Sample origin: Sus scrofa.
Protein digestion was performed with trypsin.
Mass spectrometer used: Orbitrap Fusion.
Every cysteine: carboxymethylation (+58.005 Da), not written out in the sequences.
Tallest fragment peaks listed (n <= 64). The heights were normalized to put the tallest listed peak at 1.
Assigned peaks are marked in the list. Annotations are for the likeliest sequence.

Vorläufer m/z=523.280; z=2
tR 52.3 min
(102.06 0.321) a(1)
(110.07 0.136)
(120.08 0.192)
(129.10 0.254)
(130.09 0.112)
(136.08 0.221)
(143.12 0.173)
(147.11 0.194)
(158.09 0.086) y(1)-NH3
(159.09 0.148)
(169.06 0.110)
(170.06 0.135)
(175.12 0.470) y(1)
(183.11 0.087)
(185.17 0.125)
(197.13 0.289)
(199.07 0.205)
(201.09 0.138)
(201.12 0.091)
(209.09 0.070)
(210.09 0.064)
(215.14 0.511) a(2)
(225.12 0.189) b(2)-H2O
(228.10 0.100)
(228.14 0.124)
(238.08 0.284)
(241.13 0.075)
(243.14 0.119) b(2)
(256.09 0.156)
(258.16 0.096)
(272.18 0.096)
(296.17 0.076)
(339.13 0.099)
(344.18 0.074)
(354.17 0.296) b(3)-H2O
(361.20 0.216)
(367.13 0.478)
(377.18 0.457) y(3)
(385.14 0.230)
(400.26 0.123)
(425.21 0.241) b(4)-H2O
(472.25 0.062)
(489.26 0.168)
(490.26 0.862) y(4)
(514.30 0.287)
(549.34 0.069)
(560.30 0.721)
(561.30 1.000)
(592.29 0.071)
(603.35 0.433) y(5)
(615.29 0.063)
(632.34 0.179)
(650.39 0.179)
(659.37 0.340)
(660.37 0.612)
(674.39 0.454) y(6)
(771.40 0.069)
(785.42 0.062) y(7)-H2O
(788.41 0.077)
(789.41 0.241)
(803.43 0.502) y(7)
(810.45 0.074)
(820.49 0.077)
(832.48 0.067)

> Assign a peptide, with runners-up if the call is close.
ELEALISDR (confident)